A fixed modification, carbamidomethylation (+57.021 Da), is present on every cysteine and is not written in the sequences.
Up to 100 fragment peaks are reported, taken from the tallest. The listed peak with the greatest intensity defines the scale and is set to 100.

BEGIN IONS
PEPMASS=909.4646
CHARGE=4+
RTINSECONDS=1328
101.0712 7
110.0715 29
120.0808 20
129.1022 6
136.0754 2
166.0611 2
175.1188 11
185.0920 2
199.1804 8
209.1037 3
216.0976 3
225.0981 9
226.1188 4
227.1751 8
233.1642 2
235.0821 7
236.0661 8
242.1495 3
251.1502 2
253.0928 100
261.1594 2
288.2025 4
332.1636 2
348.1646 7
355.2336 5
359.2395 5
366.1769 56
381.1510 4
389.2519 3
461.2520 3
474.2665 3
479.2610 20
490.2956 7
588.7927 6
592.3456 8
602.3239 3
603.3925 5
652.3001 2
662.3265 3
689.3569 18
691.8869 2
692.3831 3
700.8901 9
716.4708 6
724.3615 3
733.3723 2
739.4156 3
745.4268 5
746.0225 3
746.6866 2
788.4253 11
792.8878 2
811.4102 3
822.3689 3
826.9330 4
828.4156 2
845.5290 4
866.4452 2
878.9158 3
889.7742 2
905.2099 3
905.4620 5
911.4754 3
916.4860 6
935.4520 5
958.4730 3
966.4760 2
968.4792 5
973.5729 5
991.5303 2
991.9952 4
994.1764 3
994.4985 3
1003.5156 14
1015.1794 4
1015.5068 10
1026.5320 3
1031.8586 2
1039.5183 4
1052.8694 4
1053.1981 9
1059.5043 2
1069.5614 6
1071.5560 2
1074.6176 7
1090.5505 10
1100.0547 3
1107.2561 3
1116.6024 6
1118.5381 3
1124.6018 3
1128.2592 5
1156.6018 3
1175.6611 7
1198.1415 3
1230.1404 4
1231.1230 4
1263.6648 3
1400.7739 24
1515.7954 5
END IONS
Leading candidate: DHILLFNDAHFLM(+15.99)ASLGAHDPQTTQELLTTLR
Chance of being right: 99%
Error: +1.2 ppm
Explained intensity: 73%
Bonds covered: 23 of 31
Protein: Tetratricopeptide repeat protein 38 (TTC38, Q5R3I4)
Organism: Homo sapiens
Measured neutral mass: 3633.829 Da
Explained peaks: 101.0712 imm(Q), 110.0715 imm(H), 120.0808 imm(F), 175.1188 y1, 199.1804 int. IL-CO, 209.1037 int. AH, 225.0981 a2, 226.1188 int. PQ, 227.1751 int. IL, 233.1642 int. LF-CO, 235.0821 b2-H2O, 242.1495 int. LGA, 251.1502 int. HI, 253.0928 b2, 261.1594 int. LF, 288.2025 y2, 332.1636 int. LM(+15.99)A, 348.1646 b3-H2O, 366.1769 b3, 381.1510 int. GAHD, 389.2519 y3, 461.2520 b4-H2O, 479.2610 b4, 490.2956 y4, 588.7927 b10^2+, 592.3456 b5, 603.3925 y5, 662.3265 b11^2+, 691.8869 y12-H2O^2+, 692.3831 y12-NH3^2+, 700.8901 y12^2+, 716.4708 y6, 739.4156 b6, 826.9330 y14^2+, 889.7742 y24^3+, 905.2099 p-NH3^4+, 905.4620 p-NH3^4+ isotope, 968.4792 b8, 973.5729 y8, 991.9952 b18^2+, 1015.1794 y27^3+, 1015.5068 y27^3+ isotope, 1026.5320 y19^2+, 1039.5183 b9, 1052.8694 y28^3+, 1053.1981 y28^3+ isotope, 1074.6176 y9, 1090.5505 y29^3+, 1100.0547 y20^2+, 1124.6018 y21-CH4SO^2+, 1128.2592 y30^3+, 1156.6018 y21^2+, 1175.6611 y10, 1198.1415 y22-CH4SO^2+, 1230.1404 y22^2+, 1400.7739 y12, 1515.7954 y13

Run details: The sample material stems from Homo sapiens. Protease used: trypsin. Peptide fragmentation: HCD.